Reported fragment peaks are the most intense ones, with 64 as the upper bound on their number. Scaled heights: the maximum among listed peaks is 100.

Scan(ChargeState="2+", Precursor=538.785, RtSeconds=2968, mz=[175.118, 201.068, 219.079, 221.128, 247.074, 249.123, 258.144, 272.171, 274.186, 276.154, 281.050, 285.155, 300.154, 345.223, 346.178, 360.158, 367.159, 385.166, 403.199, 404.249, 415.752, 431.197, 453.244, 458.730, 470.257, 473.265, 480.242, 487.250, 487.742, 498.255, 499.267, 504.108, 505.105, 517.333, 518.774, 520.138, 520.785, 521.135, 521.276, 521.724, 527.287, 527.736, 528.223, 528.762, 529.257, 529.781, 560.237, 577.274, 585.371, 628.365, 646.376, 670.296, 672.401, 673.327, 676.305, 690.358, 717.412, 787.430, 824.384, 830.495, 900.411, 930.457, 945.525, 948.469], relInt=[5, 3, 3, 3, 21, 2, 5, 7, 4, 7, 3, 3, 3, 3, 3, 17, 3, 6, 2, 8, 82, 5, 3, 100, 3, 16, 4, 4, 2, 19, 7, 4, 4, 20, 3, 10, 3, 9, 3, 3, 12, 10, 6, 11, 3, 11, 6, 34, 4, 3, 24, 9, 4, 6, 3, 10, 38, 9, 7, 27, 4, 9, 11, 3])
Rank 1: MN(+0.98)LAELKEK
Reliability: secure, 99%
Chemical formula: C46H81N11O16S; Calculated mass: 1075.5583 Da; Matched intensity: 48%; Precursor neutral mass: 1075.555 Da; Order not shown by the fragments: none
Fragment annotation:
mz,ion
219.08,a2
247.07,b2
258.14,y2-18
276.15,y2
300.15,internal N(+0.98)LA
360.16,b3
403.20,a4
404.25,y3
415.75,y7^2
431.20,b4
473.27,y8^2
517.33,y4
529.78,p-18^2
560.24,b5
628.37,y5-18
646.38,y5
673.33,b6
717.41,y6
830.50,y7
930.46,b8
945.53,y8

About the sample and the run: Proteolysis was carried out with trypsin. MS2 spectra: CID, acquired on LTQ Orbitrap Velos.